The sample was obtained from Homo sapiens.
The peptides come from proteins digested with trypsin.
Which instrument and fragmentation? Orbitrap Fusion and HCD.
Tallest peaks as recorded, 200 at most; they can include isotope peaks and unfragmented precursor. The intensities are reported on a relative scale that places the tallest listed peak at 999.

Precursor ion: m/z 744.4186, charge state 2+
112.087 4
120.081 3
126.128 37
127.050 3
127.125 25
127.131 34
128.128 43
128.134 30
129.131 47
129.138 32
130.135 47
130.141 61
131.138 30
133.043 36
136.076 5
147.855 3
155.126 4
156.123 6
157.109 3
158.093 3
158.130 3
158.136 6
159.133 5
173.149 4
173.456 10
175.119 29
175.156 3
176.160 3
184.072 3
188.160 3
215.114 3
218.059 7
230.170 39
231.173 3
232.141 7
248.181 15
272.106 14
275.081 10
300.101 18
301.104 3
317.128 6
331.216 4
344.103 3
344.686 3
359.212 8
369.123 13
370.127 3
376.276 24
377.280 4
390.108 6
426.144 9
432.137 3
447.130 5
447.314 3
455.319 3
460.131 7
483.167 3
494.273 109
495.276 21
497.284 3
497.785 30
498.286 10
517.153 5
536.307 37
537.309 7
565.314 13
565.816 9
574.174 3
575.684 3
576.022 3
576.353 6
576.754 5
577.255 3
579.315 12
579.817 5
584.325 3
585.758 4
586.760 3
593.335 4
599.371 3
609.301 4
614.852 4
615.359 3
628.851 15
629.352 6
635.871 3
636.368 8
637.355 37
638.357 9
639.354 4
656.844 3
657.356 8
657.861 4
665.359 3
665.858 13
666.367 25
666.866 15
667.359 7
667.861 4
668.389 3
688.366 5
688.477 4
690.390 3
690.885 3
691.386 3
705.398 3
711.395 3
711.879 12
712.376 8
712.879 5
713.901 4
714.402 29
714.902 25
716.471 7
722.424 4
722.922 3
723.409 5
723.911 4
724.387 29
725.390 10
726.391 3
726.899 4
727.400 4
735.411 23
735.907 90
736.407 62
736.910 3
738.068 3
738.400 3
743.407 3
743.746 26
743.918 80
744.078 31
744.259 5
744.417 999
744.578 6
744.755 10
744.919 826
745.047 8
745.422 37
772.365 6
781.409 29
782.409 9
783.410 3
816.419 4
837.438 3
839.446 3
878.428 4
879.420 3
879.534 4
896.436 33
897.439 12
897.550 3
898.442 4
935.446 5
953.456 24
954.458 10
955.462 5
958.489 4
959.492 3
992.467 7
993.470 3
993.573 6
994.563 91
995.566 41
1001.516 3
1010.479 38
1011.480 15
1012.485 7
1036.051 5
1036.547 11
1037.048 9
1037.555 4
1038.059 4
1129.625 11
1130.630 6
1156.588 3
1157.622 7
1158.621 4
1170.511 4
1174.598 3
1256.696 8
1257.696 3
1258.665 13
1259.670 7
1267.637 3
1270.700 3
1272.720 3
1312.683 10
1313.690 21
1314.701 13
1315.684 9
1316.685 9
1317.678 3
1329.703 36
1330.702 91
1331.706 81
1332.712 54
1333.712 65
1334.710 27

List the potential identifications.
[TMT6plex]-EK[TMT6plex]YDYVGR
Conf.: very strong

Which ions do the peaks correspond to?
prec^2	744.417
prec^2 M+1	744.919
y4	494.273
b4	994.563
prec-NH3^2	735.907
prec-NH3^2 M+1	736.407
reporter ion	130.141
reporter ion	129.131
reporter ion	130.135
reporter ion	128.128
b4 M+1	995.566
whole tag	230.170
reporter ion	126.128
prec^2 M+2	745.422
reporter ion	127.131
reporter ion	129.138
b4^2	497.785
reporter ion	131.138
reporter ion	128.134
y1	175.119
reporter ion	127.125
prec-H2O^2	735.411
y4 M+1	495.276
b6^2	628.851
y7^2	565.314
b5^2	579.315
y7	1129.625
b4^2 M+1	498.286
y7^2 M+1	565.816
b7^2	657.356
b1	359.212
b6	1256.696
b5	1157.622
y2	232.141
b2	716.471
y6	772.365
b6^2 M+1	629.352
y7 M+1	1130.630
b5^2 M+1	579.817
imm Y	136.076
a1	331.216
y5	609.301
b7^2 M+1	657.861
b3	879.534
imm R-NH3	112.087
a2	688.477
b5 M+1	1158.621
b6 M+1	1257.696
y2-NH3	215.114
y1-NH3	158.093
whole tag M+1	231.173
y1-H2O	157.109
prec-NH3^2 M+2	736.910